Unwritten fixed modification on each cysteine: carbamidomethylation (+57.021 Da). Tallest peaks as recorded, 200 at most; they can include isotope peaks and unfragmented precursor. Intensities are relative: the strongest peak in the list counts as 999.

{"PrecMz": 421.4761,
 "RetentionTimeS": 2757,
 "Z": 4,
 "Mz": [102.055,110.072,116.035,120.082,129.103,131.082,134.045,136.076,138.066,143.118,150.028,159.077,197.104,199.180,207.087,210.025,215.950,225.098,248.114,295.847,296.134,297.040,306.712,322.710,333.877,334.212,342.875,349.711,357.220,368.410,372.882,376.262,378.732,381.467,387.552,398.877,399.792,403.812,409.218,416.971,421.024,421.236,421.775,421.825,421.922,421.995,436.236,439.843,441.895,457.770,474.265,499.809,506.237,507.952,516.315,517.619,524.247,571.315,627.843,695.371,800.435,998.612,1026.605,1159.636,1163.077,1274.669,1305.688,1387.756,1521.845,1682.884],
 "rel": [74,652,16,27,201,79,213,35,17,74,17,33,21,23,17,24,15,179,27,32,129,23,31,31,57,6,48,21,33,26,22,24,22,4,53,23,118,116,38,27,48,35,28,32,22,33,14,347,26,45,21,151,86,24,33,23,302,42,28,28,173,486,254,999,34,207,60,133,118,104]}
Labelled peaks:
  1159.636 y9
  110.072 imm. H
  524.247 b5
  134.045 y1
  1274.669 y10
  225.098 b2
  1387.756 y11
  296.134 b3
  1682.884 precursor
  506.237 b5-H2O
  131.082 int(SA-CO)
  102.055 imm. E
  1305.688 b11-H2O
  571.315 y9-H2O 2+
  409.218 b4
  516.315 y4
  159.077 int(SA)
  322.710 y5 2+
  416.971 precursor-H2O 4+
  441.895 b11 3+
  197.104 a2
  207.087 b2-H2O
  116.035 y1-H2O
Peptide: HSALDTREEKRLLD
Posterior probability: 99%
Modifications: none
Calculated mass: 1681.8747 Da
Mass error: +0.3 ppm
Intensity explained: 53%
Bonds covered: 8 of 13
Source protein: Secretogranin-1 (Chgb, P16014)
Location: 427-440
Species: Mus musculus
Observed mass: 1681.875 Da
Order taken from the database: H1-S2, T6-E9

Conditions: The specimen is from Mus musculus. Proteolytic digestion was not part of the sample preparation. The measurements were made on Q Exactive.